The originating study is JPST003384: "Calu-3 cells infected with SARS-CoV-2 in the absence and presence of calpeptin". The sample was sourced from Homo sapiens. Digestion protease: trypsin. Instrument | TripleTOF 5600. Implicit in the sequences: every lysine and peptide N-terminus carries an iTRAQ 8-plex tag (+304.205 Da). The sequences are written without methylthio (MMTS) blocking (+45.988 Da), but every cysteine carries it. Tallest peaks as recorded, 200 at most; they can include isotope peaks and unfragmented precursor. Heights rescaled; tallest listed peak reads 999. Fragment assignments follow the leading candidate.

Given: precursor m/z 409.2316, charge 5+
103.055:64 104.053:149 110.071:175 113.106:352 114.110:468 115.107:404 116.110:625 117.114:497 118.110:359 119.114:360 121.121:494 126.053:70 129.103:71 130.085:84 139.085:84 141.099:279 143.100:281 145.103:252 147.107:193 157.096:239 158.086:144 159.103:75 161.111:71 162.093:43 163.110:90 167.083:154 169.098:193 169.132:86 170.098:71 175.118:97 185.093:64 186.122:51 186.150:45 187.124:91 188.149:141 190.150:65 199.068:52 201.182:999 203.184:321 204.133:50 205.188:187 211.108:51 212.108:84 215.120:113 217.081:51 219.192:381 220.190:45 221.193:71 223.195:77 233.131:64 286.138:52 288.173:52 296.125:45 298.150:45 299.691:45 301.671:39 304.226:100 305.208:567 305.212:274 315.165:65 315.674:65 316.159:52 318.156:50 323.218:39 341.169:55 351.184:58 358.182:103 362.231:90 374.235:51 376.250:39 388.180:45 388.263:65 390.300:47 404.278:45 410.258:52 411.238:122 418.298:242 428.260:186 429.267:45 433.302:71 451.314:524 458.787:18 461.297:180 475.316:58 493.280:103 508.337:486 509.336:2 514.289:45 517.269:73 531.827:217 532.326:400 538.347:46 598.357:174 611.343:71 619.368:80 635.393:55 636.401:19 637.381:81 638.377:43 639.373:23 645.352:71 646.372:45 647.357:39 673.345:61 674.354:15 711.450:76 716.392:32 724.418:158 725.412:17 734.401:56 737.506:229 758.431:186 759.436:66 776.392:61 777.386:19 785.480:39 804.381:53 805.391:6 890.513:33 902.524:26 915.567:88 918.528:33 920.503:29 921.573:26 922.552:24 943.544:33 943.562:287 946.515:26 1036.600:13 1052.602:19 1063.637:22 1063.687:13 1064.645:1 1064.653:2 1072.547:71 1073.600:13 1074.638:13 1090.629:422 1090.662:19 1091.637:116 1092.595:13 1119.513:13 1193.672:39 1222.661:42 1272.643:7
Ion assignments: y1 (451.314), y2 (508.337), y3 (637.381), y4 (724.418), y5++ (411.238), b1 (418.298), b3 (619.368), b6 (943.562), b7 (1090.629), b8++ (611.343), b4-NH3 (758.431), b5-NH3++ (428.260), b7-NH3 (1073.600), a1 (390.300), a6 (915.567), internal SNR (358.182), imm(M) (104.053), intact tag (305.212), tag reporter (113.106), tag reporter (114.110), tag reporter (115.107), tag reporter (116.110), tag reporter (117.114), tag reporter (118.110), tag reporter (119.114), tag reporter (121.121), y2 isotope (509.336), b4-NH3 isotope (759.436), b7 isotope (1091.637)
Best candidate: LSNRPAFMPSEGK [65%]; or ISNRPAFMPSEGK [35%]